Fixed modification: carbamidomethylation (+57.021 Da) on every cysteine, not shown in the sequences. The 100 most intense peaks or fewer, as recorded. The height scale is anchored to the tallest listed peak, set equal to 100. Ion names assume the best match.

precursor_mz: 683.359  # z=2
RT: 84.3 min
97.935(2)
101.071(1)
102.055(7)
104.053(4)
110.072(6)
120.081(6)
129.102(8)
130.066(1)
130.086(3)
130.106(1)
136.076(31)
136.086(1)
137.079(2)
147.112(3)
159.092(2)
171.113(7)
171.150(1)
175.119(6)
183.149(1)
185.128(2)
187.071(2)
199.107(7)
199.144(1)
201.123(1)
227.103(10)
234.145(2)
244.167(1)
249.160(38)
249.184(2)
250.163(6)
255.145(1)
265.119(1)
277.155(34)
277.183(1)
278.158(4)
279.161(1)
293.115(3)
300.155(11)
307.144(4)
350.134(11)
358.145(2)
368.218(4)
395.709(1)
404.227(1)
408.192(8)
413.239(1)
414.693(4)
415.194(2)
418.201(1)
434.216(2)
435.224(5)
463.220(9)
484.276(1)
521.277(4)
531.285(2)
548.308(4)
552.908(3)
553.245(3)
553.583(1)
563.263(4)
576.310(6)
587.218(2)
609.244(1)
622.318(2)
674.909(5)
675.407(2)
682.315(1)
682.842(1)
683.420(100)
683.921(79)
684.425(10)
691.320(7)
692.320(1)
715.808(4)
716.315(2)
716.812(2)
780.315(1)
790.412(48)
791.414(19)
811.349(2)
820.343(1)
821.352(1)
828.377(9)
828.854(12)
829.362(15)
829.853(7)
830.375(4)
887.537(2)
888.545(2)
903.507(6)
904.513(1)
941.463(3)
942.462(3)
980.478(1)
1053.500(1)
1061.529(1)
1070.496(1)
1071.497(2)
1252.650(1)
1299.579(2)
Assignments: y(1)+ 147.112, y(2)+ 307.144, y(3)+ 408.192, y(4)+ 521.277, y(5)+ 622.318, y(7)+ 790.412, y(7)++ 395.709, y(8)+ 903.507, b(2)+ 171.113, b(3)+ 300.155, b(4)+ 463.220, b(5)+ 576.310, y(1)-H2O+ 129.102, y(1)-NH3+ 130.086, a(4)+ 435.224, a(5)+ 548.308, int GEY 350.134, int PATLT 484.276, E immonium 102.055, Y immonium 136.076, y(1)-H2O+ iso1 130.106, Y immonium iso1 137.079, y(7)+ iso1 791.414, y(8)+ iso1 904.513
Match: LGEYLPATLTCK (near certain)
Modifications: only the fixed ones
From protein: Uncharacterized protein (NEMVEDRAFT_v1g208073, A7S7Q0)
Taxon: Nematostella vectensis
Order not fixed by the main ion series: L1-G2, P6-A7

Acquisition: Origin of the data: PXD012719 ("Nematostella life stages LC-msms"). The sample derives from Nematostella vectensis. The proteins had been digested by trypsin. Mass spectrometer: Q Exactive. Fragmentation method: HCD.